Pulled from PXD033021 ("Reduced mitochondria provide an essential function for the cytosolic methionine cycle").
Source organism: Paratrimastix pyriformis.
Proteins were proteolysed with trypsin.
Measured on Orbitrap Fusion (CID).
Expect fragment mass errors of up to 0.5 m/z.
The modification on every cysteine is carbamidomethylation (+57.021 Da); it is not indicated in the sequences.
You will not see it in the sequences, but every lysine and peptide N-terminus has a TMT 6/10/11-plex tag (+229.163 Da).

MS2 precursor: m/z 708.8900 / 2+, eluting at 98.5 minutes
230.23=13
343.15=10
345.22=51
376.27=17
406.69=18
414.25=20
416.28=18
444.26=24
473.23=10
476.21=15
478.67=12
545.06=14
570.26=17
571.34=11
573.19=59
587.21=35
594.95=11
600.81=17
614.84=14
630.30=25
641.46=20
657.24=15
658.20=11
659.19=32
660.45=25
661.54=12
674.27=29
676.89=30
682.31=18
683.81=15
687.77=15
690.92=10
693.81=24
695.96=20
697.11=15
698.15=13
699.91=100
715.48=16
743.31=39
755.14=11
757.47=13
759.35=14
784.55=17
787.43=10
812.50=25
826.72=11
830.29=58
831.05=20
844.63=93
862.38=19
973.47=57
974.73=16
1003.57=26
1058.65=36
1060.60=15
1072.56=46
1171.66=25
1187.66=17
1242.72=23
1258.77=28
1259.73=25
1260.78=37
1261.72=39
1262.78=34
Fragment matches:
587.21 y5
674.27 y6
787.43 y7
844.63 y8
973.47 y9
1072.56 y10
345.22 b1
444.26 b2
573.19 b3
630.30 b4
743.31 b5
830.29 b6
1058.65 b8
1171.66 b9
1242.72 b10
473.23 y4-NH3
570.26 y5-NH3
812.50 b6-H2O
416.28 a2
699.91 p-H2O 2+
Candidates, best first:
1) DVEGLSPMLAR (0.99)
Mass error: +0.6 ppm; Share of listed intensity explained: 49%; Cleavages seen: 9 of 10; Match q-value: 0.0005; Protein match: HECT-type E3 ubiquitin transferase (PAPYR_6785, A0ABQ8ULL0); Protein positions: 536-546; Species: Paratrimastix pyriformis; Order taken from the database: P7-M8